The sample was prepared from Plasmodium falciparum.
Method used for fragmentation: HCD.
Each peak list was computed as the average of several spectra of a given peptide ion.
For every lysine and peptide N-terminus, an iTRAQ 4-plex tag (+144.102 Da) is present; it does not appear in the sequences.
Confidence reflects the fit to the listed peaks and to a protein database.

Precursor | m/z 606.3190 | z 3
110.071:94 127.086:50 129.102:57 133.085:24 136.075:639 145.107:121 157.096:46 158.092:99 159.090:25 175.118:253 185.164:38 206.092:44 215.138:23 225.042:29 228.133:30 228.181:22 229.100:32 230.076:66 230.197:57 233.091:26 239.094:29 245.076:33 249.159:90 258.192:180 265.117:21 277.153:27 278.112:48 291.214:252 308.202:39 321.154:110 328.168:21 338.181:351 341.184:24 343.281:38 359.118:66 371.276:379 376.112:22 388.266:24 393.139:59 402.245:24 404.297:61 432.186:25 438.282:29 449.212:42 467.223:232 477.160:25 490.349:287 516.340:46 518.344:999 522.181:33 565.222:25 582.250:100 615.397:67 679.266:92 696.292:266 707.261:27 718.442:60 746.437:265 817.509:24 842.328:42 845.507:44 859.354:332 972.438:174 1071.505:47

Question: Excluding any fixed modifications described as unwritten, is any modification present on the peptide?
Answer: No, nothing to report.

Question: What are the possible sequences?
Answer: LLFPMVLYNDEYR - 0.99

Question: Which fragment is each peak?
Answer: immonium Y 136.075; whole tag 145.107; y1-NH3 158.092; y1 175.118; PM internal 229.100; ND internal 230.076; a1 230.197; DE internal 245.076; LY-CO internal 249.159; b1 258.192; LY internal 277.153; YN internal 278.112; y2-NH3 321.154; PMV internal 328.168; y2 338.181; a2 343.281; NDE internal 359.118; b2 371.276; YND internal 393.139; y3-H2O 449.212; y3 467.223; a3 490.349; b3 518.344; YNDE internal 522.181; y4-NH3 565.222; y4 582.250; b4 615.397; y5-NH3 679.266; y5 696.292; a5 718.442; b5 746.437; a6 817.509; y6-NH3 842.328; b6 845.507; y6 859.354; y7 972.438; y8 1071.505

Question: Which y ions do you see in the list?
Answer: y1, y2, y3, y4, y5, y6, y7 and y8.

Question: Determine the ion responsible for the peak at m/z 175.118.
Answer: Peak at m/z 175.118, assigned y1: the last residue (R), charge 1+.